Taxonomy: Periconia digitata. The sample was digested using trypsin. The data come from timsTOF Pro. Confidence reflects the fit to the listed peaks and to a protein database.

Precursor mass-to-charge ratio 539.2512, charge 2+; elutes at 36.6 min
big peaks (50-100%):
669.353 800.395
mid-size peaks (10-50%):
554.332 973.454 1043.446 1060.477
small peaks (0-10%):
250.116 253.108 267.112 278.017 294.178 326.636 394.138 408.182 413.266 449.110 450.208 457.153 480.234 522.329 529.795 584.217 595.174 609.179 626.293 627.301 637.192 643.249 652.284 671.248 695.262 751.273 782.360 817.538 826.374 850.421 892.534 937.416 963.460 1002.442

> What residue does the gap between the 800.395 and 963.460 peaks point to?
Gap 163.065: tyrosine (Y), residue mass 163.063.

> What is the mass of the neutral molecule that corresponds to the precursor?
Using (m/z − 1.00728) × 2, the mass is 1076.488 Da.

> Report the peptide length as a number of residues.
8 residues in total.

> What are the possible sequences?
NYMDFIFK
Chance of being right: 99%

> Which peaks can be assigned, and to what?
y2 +FK 294.178; y4 +FI 554.332; y5 +D 669.353; y6 +M 800.395; y7 +Y 963.460; b5 671.248; a2 250.116; a5 643.249; internal MDF 394.138

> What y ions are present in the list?
y2, y4, y5, y6 and y7.